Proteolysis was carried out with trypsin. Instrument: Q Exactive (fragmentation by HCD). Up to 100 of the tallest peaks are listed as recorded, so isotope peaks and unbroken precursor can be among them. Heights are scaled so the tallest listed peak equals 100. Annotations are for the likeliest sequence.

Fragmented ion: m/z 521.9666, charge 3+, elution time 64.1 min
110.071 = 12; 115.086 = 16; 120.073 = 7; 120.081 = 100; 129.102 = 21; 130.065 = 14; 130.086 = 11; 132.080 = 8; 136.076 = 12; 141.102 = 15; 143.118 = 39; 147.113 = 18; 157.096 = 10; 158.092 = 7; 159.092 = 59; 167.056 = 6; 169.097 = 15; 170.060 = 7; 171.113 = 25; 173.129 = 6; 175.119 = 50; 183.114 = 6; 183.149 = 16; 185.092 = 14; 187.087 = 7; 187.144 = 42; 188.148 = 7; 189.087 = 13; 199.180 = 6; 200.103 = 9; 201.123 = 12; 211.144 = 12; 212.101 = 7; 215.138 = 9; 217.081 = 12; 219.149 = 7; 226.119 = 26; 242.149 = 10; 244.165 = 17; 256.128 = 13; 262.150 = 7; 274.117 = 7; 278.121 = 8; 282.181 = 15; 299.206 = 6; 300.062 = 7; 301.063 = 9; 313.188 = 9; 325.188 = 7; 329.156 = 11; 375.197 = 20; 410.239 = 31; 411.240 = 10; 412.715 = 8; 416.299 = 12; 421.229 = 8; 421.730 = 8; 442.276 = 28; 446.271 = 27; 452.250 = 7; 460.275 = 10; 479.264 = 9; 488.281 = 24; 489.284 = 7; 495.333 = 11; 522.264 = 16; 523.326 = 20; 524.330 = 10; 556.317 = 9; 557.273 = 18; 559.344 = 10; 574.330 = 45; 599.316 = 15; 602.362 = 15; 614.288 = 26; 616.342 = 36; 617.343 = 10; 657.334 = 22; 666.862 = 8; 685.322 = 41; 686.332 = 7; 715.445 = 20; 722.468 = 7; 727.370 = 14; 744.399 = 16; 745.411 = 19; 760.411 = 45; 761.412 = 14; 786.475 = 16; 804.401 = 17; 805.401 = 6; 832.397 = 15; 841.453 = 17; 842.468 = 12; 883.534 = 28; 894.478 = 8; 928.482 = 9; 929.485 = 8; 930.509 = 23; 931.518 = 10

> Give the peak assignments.
175.119 -> y1, 375.197 -> y3, 488.281 -> y4, 616.342 -> y5, 744.399 -> y6, 841.453 -> y7, 421.229 -> y7²⁺, 928.482 -> y8, 211.144 -> b2, 282.181 -> b3, 410.239 -> b4, 158.092 -> y1-NH3, 599.316 -> y5-NH3, 727.370 -> y6-NH3, 412.715 -> y7-NH3²⁺, 183.149 -> a2, 411.240 -> b4 isotope, 421.730 -> y7²⁺ isotope, 489.284 -> y4 isotope, 617.343 -> y5 isotope, 929.485 -> y8 isotope

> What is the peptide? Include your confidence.
PLAQLISPQQLAER
Confidence in the match: 99%

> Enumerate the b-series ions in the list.
b2, b3 and b4.

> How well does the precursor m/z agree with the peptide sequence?
From the calculated m/z, 521.9666, an error of 0.0 ppm follows.

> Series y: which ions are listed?
y1, y3, y4, y5, y6, y7 and y8.